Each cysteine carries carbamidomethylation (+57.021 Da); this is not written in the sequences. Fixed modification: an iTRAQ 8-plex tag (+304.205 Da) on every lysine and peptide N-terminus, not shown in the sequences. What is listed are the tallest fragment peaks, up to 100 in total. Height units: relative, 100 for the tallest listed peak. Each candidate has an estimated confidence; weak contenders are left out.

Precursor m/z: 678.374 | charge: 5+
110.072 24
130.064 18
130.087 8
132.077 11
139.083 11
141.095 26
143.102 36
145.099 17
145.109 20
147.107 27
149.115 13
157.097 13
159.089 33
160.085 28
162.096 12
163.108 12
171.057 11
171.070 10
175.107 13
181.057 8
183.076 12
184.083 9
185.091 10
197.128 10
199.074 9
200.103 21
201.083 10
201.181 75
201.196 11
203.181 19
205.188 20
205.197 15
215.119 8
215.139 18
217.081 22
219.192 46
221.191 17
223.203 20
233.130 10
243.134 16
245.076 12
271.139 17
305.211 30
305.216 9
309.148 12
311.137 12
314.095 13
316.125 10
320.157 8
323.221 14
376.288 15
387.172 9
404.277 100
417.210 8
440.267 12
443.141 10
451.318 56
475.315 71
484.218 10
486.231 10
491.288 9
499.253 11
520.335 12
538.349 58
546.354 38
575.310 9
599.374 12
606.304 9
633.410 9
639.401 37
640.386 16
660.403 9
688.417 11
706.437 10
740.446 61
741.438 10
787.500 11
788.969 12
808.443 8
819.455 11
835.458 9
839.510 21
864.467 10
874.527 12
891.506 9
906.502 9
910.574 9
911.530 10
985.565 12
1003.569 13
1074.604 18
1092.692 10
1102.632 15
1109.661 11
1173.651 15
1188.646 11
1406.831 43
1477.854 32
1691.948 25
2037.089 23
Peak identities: y1 at 451.318, y2 at 538.349, y3 at 639.401, y4 at 740.446, y5 at 839.510, y8 at 1109.661, b1 at 404.277, b2 at 475.315, b5++ at 546.354, b7 at 1406.831, b8 at 1477.854, b9++ at 788.969, b10 at 1691.948, b13 at 2037.089, y2-H2O at 520.335, a1 at 376.288, int(AQA) at 271.139, int(WEAV) at 486.231, int(SKWE) at 835.458, imm(W) at 159.089, tag ion at 305.211
Rank 1: VAPSKWEAVDESELEAQAVTTSK
Confidence: 0.99
Close rivals: none close
Theoretical neutral mass: 3386.8337 Da
Matched intensity: 39%
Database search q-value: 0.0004
Taxon: Mus musculus

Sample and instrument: The sample was obtained from Mus musculus. An isogenic pair of normal and Ras-transformed NIH-3T3 mouse fibroblasts was used to test how three chemically different Hsp90 inhibitors (geldanamycin, PU-H71, pochoxime A) change the proteome, and whether transformed cells are more sensitive. Cells were treated at IC25 doses or with DMSO for 24 h, and the eight conditions were multiplexed with iTRAQ 8-plex in three biological experiments, each fractionated before LC-MS/MS. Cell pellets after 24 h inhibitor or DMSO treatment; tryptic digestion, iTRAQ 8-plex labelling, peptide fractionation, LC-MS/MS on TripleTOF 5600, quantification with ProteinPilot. Proteolysis: trypsin. The experiment used TripleTOF 5600 as its mass spectrometer.